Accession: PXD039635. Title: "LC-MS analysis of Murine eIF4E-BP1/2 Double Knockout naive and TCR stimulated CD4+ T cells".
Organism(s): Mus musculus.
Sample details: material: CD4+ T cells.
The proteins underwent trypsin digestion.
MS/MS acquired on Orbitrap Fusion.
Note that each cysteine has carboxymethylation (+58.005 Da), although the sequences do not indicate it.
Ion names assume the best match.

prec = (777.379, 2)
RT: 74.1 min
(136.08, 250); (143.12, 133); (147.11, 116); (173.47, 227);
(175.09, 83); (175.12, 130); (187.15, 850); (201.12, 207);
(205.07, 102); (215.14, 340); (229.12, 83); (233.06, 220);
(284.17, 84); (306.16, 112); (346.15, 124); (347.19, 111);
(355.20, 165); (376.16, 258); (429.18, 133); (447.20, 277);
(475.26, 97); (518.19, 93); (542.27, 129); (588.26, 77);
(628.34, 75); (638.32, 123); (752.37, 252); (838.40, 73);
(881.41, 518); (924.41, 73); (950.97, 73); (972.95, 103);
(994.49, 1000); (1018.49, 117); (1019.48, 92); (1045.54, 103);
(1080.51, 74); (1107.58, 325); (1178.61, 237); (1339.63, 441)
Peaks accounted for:
147.11 → y1
347.19 → y3
475.26 → y4
638.32 → y5
752.37 → y6
881.41 → y7
994.49 → y8
1107.58 → y9
1178.61 → y10
1339.63 → y11
215.14 → b2
376.16 → b3
447.20 → b4
429.18 → b4-H2O
542.27 → b5-H2O
187.15 → a2
205.07 → int(CA-CO)
233.06 → int(CA)
346.15 → int(ICA)
136.08 → immonium Y
Peptide: TICAILENYQAEK, 0.99
PTMs: only the fixed ones | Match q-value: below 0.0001 | Protein match: Serine--tRNA ligase, cytoplasmic (Sars1, P26638) | Protein's organism: Mus musculus | Neutral mass: 1552.743 Da